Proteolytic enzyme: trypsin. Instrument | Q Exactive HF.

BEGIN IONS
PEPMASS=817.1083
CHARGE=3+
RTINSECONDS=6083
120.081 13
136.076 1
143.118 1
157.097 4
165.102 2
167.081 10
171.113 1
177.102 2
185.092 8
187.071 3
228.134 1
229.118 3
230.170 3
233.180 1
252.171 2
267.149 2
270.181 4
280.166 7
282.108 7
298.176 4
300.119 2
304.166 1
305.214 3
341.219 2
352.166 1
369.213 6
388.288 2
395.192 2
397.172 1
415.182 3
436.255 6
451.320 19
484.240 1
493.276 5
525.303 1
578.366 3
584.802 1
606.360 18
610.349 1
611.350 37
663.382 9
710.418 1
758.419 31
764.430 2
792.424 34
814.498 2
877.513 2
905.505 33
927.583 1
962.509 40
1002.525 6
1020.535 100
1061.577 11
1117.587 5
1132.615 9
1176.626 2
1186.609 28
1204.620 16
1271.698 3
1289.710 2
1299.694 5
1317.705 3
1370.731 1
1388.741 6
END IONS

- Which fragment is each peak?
  451.320 y1 +K[TMTpro] | 611.350 y2 +C[Carbamidomethyl] | 758.419 y3 +F | 962.509 y5 +GF | 1061.577 y6 +V | 1132.615 y7 +A | 436.255 b1 +[TMTpro]-M | 493.276 b2 +G | 606.360 b3 +I | 663.382 b4 +G | 792.424 b5 +E | 905.505 b6 +L | 1020.535 b7 +D | 1117.587 b8 +P | 1204.620 b9 +S | 1317.705 b10 +I | 1388.741 b11 +A | 1002.525 b7-H2O | 1186.609 b9-H2O | 1299.694 b10-H2O | 1370.731 b11-H2O | 578.366 a3 | 764.430 a5 | 877.513 a6 | 1176.626 a9 | 1289.710 a10 | 143.118 int. GI-CO | 157.097 int. VG | 167.081 int. PS-H2O | 171.113 int. GI | 185.092 int. PS | 187.071 int. GE | 228.134 int. GIG | 229.118 int. LD | 280.166 int. PSI-H2O | 282.108 int. DPS-H2O | 298.176 int. PSI | 300.119 int. DPS | 304.166 int. VGF | 341.219 int. IAVG | 352.166 int. GFF | 369.213 int. PSIA | 415.182 int. GELD | 525.303 int. PSIAVG | 120.081 imm. F | 305.214 cleaved tag

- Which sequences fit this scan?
  [TMTpro]-MGIGELDPSIAVGFFC[Carbamidomethyl]K[TMTpro]
Confidence: 99%

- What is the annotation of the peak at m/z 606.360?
  Assignment for m/z 606.360: b3, i.e. the first 3 residues (MGI), charge 1+.

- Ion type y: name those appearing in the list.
  y1, y2, y3, y5, y6 and y7.